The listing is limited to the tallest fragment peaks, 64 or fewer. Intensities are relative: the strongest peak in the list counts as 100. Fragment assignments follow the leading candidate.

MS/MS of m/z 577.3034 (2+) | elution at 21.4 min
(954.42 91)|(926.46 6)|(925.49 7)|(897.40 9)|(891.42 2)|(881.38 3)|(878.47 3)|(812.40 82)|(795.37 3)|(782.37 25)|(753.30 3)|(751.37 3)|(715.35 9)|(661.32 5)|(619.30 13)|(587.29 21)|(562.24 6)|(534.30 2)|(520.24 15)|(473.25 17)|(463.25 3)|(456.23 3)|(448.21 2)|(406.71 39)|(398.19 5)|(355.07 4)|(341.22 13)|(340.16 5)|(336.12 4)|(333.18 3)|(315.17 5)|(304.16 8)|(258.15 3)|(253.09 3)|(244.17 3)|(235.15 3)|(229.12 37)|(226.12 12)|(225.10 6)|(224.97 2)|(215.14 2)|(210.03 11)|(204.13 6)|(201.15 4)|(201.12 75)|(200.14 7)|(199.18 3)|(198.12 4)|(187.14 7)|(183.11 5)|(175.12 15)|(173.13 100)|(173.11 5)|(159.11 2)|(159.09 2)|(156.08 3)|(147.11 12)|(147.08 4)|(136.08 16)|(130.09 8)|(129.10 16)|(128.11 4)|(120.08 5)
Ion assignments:
m/z 175.12: y1
m/z 201.12: a2
m/z 229.12: b2
m/z 340.16: int. PQN
m/z 398.19: y7-NH3²⁺
m/z 406.71: y7²⁺
m/z 456.23: y4-NH3
m/z 463.25: y8²⁺
m/z 473.25: y4
m/z 587.29: y5
m/z 715.35: y6
m/z 795.37: y7-NH3
m/z 812.40: y7
m/z 925.49: y8
Proposed peptides:
  DILPQNPSNR - 0.99
Chemical formula: C48H80N16O17
Calculated monoisotopic mass: 1152.5887 Da
Error: +3.0 ppm
Bond coverage: 6 of 9
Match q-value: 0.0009
Neutral mass: 1152.592 Da
Order not fixed by the main ion series: D1-I2, P7-N9

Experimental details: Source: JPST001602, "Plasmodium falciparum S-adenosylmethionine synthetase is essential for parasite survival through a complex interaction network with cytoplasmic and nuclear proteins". Conditions of this sample: organism: Plasmodium falciparum; strain: NF54; extract: streptavidin pull-down of biotinylated proteins; method: nanoLC-MS/MS Orbitrap Exploris 480 DDA positive mode. Enzyme: trypsin. Fragmentation by HCD.